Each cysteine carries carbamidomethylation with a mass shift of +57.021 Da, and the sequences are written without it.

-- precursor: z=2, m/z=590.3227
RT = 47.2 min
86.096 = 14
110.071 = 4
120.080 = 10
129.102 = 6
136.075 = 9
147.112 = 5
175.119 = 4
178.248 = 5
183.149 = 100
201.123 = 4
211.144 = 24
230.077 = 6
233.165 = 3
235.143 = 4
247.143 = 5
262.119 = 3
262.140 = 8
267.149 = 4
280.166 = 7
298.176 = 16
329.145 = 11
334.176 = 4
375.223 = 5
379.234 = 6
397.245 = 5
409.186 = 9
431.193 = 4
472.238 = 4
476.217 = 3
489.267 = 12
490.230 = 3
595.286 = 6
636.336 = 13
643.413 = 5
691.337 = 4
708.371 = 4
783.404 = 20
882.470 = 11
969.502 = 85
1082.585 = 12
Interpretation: PISVFFNIDK (prob. 99%)
Modified residues: none; Monoisotopic mass: 1178.6336 Da; Precursor neutral mass: 1178.631 Da; Peptide ends: one end was not made by the enzyme; Stretches of unproven order: none
Labelled peaks:
183.149 a2
969.502 y8
211.144 b2
783.404 y6
298.176 b3
86.096 imm L/I
636.336 y5
489.267 y4
1082.585 y9
882.470 y7
120.080 imm F
409.186 int. FFN
262.140 y2
280.166 b3-H2O
129.102 y1-H2O
379.234 b4-H2O
147.112 y1
247.143 int. VF
375.223 y3
397.245 b4
334.176 int. SVF
201.123 int. IS
472.238 y4-NH3
262.119 int. FN
490.230 int. FNID

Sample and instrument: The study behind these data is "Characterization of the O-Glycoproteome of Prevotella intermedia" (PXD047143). Source organism: Prevotella intermedia ATCC 25611 = DSM 20706. Experimental condition: strain: ATCC 25611. Protein cleavage by trypsin. Instrument for these spectra: Orbitrap Fusion Lumos.